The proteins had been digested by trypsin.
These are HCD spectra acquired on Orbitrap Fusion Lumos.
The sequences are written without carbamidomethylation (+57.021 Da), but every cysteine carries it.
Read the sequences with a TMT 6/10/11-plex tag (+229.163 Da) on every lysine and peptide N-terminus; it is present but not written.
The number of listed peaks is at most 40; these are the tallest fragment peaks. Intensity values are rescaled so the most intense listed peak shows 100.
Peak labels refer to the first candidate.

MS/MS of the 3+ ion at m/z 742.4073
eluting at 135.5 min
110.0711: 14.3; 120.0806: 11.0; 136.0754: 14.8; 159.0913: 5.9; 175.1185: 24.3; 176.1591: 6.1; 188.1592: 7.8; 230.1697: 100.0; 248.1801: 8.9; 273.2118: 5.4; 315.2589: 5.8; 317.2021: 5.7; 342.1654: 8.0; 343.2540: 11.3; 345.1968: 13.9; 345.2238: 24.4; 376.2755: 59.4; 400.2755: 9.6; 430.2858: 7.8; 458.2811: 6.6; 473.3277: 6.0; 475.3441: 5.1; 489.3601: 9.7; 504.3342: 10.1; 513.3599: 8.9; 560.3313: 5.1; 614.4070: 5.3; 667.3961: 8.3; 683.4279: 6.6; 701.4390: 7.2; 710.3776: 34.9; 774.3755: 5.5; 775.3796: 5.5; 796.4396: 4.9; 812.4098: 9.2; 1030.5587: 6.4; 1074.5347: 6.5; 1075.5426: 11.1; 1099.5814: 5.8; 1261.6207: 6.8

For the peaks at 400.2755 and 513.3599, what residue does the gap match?
The gap equals 113.0844 and corresponds to leucine or isoleucine (L/I), which has a residue mass of 113.0841.

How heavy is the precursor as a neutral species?
2224.200 Da, i.e. (m/z − 1.00728) × 3.

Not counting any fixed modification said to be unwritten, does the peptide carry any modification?
No, none to report.

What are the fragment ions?
* 376.28 = y1 +K
* 504.33 = y2 +Q
* 667.40 = y3 +Y
* 796.44 = y4 +E
* 400.28 = b2 +AV
* 513.36 = b3 +L
* 614.41 = b4 +T
* 701.44 = b5 +S
* 1030.56 = b8 +VDD
* 683.43 = b5-H2O
* 1099.58 = b9-H2O
* 273.21 = a1
* 136.08 = immonium Y
* 230.17 = whole tag

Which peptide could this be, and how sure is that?
AVLTSVDDSLAQEYQK, probability 99%